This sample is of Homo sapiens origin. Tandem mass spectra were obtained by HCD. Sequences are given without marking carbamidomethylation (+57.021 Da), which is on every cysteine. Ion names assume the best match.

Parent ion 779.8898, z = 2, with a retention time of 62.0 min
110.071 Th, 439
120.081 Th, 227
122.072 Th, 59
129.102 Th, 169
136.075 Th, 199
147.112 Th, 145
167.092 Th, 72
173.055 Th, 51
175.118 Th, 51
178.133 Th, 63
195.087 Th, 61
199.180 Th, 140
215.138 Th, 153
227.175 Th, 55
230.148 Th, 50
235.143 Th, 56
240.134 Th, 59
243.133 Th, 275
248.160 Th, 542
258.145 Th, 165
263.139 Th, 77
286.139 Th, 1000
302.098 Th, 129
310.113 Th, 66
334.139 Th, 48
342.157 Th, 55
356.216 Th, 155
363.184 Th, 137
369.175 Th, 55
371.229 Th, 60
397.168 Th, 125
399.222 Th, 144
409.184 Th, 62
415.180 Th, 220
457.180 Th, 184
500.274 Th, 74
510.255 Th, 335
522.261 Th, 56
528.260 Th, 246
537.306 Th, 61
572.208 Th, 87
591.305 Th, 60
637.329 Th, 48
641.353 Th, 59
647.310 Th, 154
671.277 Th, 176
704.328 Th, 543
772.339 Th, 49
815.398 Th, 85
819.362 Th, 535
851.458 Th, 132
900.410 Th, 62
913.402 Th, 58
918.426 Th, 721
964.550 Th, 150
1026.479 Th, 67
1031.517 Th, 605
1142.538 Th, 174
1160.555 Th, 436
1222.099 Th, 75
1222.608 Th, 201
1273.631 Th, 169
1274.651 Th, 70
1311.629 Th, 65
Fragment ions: y1 +K = 147.112 | y2 +T = 248.160 | y3 +D = 363.184 | y4 +F = 510.255 | y5 +H = 647.310 | y6 +G = 704.328 | y7 +D = 819.362 | y8 +V = 918.426 | y9 +L = 1031.517 | y10 +E = 1160.555 | y11 +L = 1273.631 | y11(2+) = 637.329 | b2 +GD = 173.055 | b3 +I = 286.139 | b4 +L = 399.222 | b5 +E = 528.260 | b6 +L = 641.353 | b12 = 1311.629 | y1-H2O = 129.102 | y2-H2O = 230.148 | y8-H2O = 900.410 | y10-H2O = 1142.538 | a3 = 258.145 | a4 = 371.229 | internal-GH-CO = 167.092 | internal-GH = 195.087 | internal-IL-CO = 199.180 | internal-LE-CO = 215.138 | internal-IL = 227.175 | internal-LE = 243.133 | internal-DGH = 310.113 | internal-GHF = 342.157 | internal-ILE = 356.216 | internal-VDGH = 409.184 | internal-DGHF = 457.180 | imm(H) = 110.071 | imm(F) = 120.081
Proposed peptide: GDILELVDGHFDTK [confident, 99%]
Mods: none
Calculated monoisotopic mass: 1557.7675 Da
Mass error: -1.6 ppm
Intensity explained: 77%
Protein: Enolase-phosphatase E1 (ENOPH1, Q9UHY7)
Position in protein: 170-183
Protein's organism: Homo sapiens
Neutral mass: 1557.765 Da
Residues the ladder does not order: G1-D2